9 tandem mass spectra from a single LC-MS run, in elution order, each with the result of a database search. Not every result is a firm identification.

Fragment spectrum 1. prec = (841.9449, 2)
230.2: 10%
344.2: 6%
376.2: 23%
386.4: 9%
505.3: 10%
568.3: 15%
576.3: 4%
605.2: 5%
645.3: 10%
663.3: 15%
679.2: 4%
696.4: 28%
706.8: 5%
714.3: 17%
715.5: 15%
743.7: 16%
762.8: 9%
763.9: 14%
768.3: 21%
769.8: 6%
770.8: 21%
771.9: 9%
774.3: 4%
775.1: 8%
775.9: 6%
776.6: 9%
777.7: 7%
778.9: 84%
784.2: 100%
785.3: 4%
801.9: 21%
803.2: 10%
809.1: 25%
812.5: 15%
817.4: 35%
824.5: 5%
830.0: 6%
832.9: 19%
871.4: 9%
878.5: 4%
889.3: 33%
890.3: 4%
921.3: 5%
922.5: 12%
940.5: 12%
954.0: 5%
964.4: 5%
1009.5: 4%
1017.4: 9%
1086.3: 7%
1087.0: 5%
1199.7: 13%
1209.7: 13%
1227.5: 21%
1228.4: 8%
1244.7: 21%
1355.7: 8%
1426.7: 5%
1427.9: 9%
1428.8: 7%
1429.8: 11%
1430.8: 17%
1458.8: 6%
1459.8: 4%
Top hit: [TMT6plex]-RLS[Phospho]QPESAEK[TMT6plex]
How sure: moderate, 80%
Competing matches: [TMT6plex]-RLSQPES[Phospho]AEK[TMT6plex] (very weak, 15%)
These differ only in where the modification sits.
Protein's organism: Homo sapiens
Annotation (best match): 889.3 y6, 696.4 b4-H3PO4, 376.2 y1, 832.9 parent-H2O++, 568.3 b3-H3PO4, 663.3 y4, 1209.7 b9-H3PO4, 1199.7 y9-H3PO4, 922.5 b6-H3PO4, 645.3 y4-H2O or b9-H2O++, 505.3 y2, 871.4 y6-H2O, 1017.4 y7, 386.4 b1, 605.2 b9-H3PO4++, 890.3 y6 13C, 576.3 y3, 774.3 y5-H2O, 1009.5 b7-H3PO4

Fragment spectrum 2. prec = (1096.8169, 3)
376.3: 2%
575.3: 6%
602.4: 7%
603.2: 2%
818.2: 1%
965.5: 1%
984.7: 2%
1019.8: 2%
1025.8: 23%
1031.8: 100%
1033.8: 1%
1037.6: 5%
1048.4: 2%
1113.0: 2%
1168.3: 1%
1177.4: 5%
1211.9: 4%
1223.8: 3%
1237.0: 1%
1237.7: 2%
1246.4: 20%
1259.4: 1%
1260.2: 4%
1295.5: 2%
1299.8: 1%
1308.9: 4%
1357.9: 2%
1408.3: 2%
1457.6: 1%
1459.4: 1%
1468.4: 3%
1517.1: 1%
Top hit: [TMT6plex]-TEDGGEFEEGASENNAK[TMT6plex]ES[Phospho]S[Phospho]PEK[TMT6plex]
How sure: weak, 45%
Competing matches: [TMT6plex]-TEDGGEFEEGAS[Phospho]ENNAK[TMT6plex]ESS[Phospho]PEK[TMT6plex] (weak, 40%); [TMT6plex]-TEDGGEFEEGAS[Phospho]ENNAK[TMT6plex]ES[Phospho]SPEK[TMT6plex] (very weak, 5%)
These differ only in where the modification sits.
Protein's organism: Homo sapiens
Annotation (best match): 602.4 y3, 575.3 b3, 1177.4 b18++, 1211.9 b19-H3PO4++, 1308.9 y20-H3PO4++, 1357.9 y20++, 1048.4 y6-NH3, 1408.3 b22-H3PO4++, 376.3 y1, 603.2 y3 13C

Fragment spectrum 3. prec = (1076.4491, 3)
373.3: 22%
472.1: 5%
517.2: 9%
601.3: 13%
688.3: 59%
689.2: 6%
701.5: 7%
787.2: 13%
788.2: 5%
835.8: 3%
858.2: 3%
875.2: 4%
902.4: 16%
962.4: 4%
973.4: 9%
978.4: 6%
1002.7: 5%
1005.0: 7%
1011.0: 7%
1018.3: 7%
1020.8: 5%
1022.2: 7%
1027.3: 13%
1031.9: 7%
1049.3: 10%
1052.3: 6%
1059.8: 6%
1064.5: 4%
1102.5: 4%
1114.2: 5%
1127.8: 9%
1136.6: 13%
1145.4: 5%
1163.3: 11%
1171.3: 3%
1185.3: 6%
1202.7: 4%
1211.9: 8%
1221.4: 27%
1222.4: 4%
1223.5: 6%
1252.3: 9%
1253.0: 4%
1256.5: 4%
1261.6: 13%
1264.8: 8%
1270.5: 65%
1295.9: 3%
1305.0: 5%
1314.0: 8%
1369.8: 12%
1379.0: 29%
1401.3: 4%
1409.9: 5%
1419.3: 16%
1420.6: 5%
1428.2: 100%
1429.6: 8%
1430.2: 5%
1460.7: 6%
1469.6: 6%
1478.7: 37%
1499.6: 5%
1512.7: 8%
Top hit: [TMT6plex]-VTSPSSSSSSSSSDSES[Phospho]DDEADVSEVTPR
How sure: weak, 50%
Competing matches: [TMT6plex]-VTSPSSSSSSSSSDS[Phospho]ESDDEADVSEVTPR (very weak, 30%); [TMT6plex]-VTSPSSSSSSSSS[Phospho]DSESDDEADVSEVTPR (very weak, 5%); [TMT6plex]-VTSPSSSSSSSS[Phospho]SDSESDDEADVSEVTPR (very weak, 5%)
These differ only in where the modification sits.
Protein's organism: Homo sapiens
Annotation (best match): 1428.2 b26++, 1270.5 b23++, 688.3 y6, 1478.7 b27++, 1379.0 b26-H3PO4++ or b25++, 1221.4 b23-H3PO4++ or b22++, 373.3 y3, 902.4 y8, 1419.3 b26-H2O++, 601.3 y5, 1136.6 b10, 787.2 y7, 1261.6 b23-H2O++, 1163.3 b21++, 1049.3 b9, 1127.8 b20++ or y22-H3PO4++, 973.4 y9, 517.2 b3, 1512.7 b14, 1429.6 b27-H3PO4++, 1314.0 b24++, 1223.5 b11, 689.2 y6 13C, 1469.6 b27-H2O++, 1499.6 y13, 1305.0 b24-H2O++, 472.1 y4, 1102.5 y10, 962.4 b8, 858.2 y15++

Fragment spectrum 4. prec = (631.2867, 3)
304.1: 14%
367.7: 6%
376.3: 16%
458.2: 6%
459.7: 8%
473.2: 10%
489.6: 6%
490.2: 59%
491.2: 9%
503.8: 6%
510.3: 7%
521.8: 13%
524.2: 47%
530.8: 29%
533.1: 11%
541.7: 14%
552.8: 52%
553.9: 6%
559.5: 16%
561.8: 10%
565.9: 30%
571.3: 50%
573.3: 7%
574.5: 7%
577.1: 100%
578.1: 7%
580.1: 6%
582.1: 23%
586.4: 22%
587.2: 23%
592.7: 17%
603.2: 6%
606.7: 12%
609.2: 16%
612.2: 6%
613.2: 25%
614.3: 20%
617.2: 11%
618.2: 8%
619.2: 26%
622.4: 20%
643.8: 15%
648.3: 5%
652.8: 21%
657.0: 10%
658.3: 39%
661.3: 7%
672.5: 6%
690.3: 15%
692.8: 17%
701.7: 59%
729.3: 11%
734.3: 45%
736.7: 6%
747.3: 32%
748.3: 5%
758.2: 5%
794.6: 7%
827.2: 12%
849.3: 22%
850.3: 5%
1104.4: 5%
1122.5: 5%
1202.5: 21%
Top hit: [TMT6plex]-EVLYDS[Phospho]EGLSGEER
How sure: very strong, 99%
Competing matches: -
Calculated monoisotopic mass: 1890.8451 Da | Protein's organism: Homo sapiens
Annotation: 577.1 y5, 490.2 y4, 701.7 b10++, 552.8 b8-H3PO4++, 571.3 b3, 524.2 b7-H3PO4++, 734.3 b4, 658.3 b9++, 747.3 y7, 530.8 y10-H3PO4++, 849.3 b5, 652.8 b10-H3PO4++ or y11-NH3++, 1202.5 b8, 592.7 b8-H2O++, 692.8 b10-H2O++, 609.2 b9-H3PO4++, 690.3 y6, 304.1 y2, 473.2 y9-H3PO4++ or y4-NH3, 491.2 y4 13C, 578.1 y5 13C, 573.3 b7++, 661.3 y11++, 458.2 b2, 612.2 y11-H3PO4++, 748.3 y7 13C, 1104.4 b8-H3PO4

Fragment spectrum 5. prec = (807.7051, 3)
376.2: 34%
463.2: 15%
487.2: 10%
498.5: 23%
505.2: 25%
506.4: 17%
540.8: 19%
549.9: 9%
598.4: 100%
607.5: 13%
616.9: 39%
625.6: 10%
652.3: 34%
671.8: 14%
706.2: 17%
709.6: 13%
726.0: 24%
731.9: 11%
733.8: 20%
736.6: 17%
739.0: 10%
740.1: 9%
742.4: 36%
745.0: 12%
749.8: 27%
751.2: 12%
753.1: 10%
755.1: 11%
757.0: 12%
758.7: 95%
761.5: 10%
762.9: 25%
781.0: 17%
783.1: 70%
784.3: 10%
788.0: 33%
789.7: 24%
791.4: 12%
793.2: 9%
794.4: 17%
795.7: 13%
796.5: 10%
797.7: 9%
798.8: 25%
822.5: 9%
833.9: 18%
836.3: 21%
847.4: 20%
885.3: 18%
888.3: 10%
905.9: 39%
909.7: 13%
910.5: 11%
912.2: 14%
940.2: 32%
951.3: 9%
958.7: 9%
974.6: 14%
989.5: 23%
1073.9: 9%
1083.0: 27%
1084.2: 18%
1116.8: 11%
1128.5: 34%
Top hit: [TMT6plex]-REGPVGGES[Phospho]DSEEMFEK[TMT6plex]
How sure: strong, 95%
Competing matches: [TMT6plex]-REGPVGGESDS[Phospho]EEMFEK[TMT6plex] (very weak, 5%)
These differ only in where the modification sits.
Calculated monoisotopic mass: 2420.0973 Da | Protein's organism: Homo sapiens
Annotation (best match): 598.4 b10-H3PO4++, 376.2 y1, 1128.5 y7, 652.3 y3, 798.8 y11++, 505.2 y2, 836.3 b14-H3PO4++, 540.8 b9-H3PO4++, 885.3 b14++, 706.2 y9++ or b12-H3PO4++, 912.2 y5, 974.6 b16-H3PO4++, 755.1 b12++, 487.2 a2 or y2-H2O

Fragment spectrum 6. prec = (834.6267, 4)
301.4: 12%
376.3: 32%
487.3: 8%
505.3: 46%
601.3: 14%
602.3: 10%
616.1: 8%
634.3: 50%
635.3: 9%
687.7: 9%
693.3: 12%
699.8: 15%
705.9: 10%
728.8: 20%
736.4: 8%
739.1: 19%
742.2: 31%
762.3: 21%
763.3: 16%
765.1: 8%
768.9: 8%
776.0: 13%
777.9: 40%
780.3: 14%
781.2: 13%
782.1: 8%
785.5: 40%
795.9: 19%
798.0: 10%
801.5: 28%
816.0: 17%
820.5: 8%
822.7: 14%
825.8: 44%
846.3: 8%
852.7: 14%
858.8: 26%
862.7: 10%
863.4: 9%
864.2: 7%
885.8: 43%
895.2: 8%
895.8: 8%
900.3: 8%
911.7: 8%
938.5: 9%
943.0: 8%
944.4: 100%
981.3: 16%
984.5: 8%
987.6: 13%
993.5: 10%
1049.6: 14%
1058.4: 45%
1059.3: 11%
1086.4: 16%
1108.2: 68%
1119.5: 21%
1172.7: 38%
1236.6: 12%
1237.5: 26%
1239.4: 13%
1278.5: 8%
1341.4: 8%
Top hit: [TMT6plex]-TATDS[Phospho]DERIDDEIDTEVEETQEEK[TMT6plex]
How sure: weak, 40%
Competing matches: [TMT6plex]-TAT[Phospho]DSDERIDDEIDTEVEETQEEK[TMT6plex] (very weak, 30%); [TMT6plex]-T[Phospho]ATDSDERIDDEIDTEVEETQEEK[TMT6plex] (very weak, 30%)
These differ only in where the modification sits.
Protein's organism: Homo sapiens
Annotation (best match): 1108.2 b17++, 634.3 y3, 505.3 y2, 1058.4 b16++, 885.8 b13++, 785.5 b5, 1172.7 b18++, 376.3 y1, 1237.5 b19++, 762.3 y4, 1049.6 b16-H2O++, 780.3 b12-H3PO4++, 863.4 y5, 635.3 y3 13C, 765.1 b11++, 900.3 b6, 487.3 y2-H2O, 846.3 y5-NH3, 1278.5 b20-H2O++, 820.5 b12-H2O++

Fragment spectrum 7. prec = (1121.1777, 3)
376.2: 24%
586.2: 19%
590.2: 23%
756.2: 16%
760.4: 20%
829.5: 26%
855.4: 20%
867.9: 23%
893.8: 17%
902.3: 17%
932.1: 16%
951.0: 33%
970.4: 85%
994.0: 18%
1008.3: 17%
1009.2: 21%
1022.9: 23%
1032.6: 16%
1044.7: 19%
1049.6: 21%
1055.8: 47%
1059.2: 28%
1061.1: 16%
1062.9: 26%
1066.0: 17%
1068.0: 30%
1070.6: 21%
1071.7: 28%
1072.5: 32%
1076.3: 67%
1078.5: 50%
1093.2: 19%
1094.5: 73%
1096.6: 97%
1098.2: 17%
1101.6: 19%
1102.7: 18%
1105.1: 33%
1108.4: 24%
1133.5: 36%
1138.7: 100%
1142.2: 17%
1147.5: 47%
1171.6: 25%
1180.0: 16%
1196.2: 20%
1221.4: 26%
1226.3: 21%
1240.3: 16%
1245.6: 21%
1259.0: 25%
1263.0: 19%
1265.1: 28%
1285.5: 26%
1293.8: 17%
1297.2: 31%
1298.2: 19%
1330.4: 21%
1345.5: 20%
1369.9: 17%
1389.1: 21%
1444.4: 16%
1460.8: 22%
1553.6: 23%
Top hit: [TMT6plex]-GSLVGLVDYPDDEEEDEEEESS[Phospho]PRK[TMT6plex]
How sure: moderate, 65%
Competing matches: [TMT6plex]-GSLVGLVDYPDDEEEDEEEES[Phospho]SPRK[TMT6plex] (very weak, 25%)
These differ only in where the modification sits.
Protein's organism: Homo sapiens
Annotation (best match): 970.4 b8, 1147.5 y17-H3PO4++, 1133.5 b9, 951.0 y13++, 376.2 y1, 1460.8 b12, 1389.1 y22-H3PO4++ or y21++, 1009.2 y14++, 855.4 b7, 1345.5 b11, 586.2 b4, 756.2 b6, 1240.3 b20++

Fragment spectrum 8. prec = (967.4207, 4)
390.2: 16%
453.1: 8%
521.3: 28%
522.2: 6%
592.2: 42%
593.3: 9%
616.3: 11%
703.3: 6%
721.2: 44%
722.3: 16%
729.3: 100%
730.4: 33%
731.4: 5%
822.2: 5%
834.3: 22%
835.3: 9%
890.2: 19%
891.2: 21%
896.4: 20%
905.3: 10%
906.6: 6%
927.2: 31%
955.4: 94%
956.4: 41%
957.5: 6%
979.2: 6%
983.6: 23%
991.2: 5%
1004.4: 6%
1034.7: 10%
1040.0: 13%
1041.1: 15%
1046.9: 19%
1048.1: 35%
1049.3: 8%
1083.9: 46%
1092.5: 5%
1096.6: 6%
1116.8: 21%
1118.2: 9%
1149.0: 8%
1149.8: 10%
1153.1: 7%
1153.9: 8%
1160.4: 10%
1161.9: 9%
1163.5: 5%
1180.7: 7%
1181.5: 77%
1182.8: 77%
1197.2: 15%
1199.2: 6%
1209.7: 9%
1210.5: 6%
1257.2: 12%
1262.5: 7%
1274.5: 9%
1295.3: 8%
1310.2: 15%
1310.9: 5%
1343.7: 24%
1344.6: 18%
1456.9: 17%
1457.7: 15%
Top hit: [TMT6plex]-VTDALPEPEPPGAMAAS[Phospho]EDEEEEEEALEAMQSR
How sure: very strong, 99%
Competing matches: -
Calculated monoisotopic mass: 3865.6638 Da | Protein's organism: Homo sapiens
Annotation: 729.3 b5, 955.4 b7, 1181.5 b9, 1182.8 y20++, 721.2 y6, 592.2 y5, 956.4 b7 13C, 730.4 b5 13C, 521.3 y4, 1343.7 y24++ or b23-H2O++, 834.3 y7, 1116.8 y19++, 1456.9 y26++, 722.3 y6 13C, 390.2 y3, 616.3 b4, 905.3 y8, 1149.8 b20-H2O++, 835.3 y7 13C, 593.3 y5 13C, 1274.5 y11-H2O, 453.1 y8++, 1295.3 y23++, 522.2 y4 13C, 703.3 y6-H2O

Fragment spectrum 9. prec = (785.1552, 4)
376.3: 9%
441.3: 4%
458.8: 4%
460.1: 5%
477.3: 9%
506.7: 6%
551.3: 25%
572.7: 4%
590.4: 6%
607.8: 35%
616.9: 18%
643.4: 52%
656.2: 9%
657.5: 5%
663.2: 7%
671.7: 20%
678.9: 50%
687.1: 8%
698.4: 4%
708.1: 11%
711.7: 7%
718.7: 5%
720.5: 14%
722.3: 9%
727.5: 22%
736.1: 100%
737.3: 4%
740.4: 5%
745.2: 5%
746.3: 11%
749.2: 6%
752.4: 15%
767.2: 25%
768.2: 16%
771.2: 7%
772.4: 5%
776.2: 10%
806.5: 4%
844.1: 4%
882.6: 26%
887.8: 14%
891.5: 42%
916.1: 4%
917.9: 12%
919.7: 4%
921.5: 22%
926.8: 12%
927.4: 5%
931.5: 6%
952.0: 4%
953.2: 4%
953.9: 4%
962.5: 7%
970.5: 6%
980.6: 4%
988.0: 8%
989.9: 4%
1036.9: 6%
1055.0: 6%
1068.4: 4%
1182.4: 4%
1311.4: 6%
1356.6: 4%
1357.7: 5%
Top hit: [TMT6plex]-AAAAAAAATMALAAPSS[Phospho]PTPESPTMLTK[TMT6plex]
How sure: moderate, 65%
Competing matches: [TMT6plex]-AAAAAAAATMALAAPSSPT[Phospho]PESPTMLTK[TMT6plex] (very weak, 15%); [TMT6plex]-AAAAAAAATMALAAPS[Phospho]SPTPESPTMLTK[TMT6plex] (very weak, 5%)
These differ only in where the modification sits.
Protein's organism: Homo sapiens
Annotation (best match): 643.4 b13++, 678.9 b14++, 891.5 y14++, 607.8 b12++, 882.6 y14-H2O++ or b9-NH3, 551.3 b11++, 727.5 b15++ or b7, 616.9 y9++, 917.9 y15-H2O++, 926.8 y15++, 376.3 y1, 656.2 b6, 477.3 y2, 962.5 y16++, 590.4 y3, 919.7 y6, 1356.6 b14

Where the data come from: Sampled organism(s): Homo sapiens. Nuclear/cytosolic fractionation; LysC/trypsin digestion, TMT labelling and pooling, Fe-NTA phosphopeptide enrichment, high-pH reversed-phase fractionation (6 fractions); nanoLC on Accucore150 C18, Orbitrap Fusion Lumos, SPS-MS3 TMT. Experimental condition: strain: HEK293T; material: cells; extract: phosphopeptide enrichment (Fe-NTA); fraction: 2. Cleaved with trypsin. The measurements used Orbitrap Fusion Lumos as the mass spectrometer and CID for fragmentation. The fragment scans are low resolution (about ±0.5 m/z).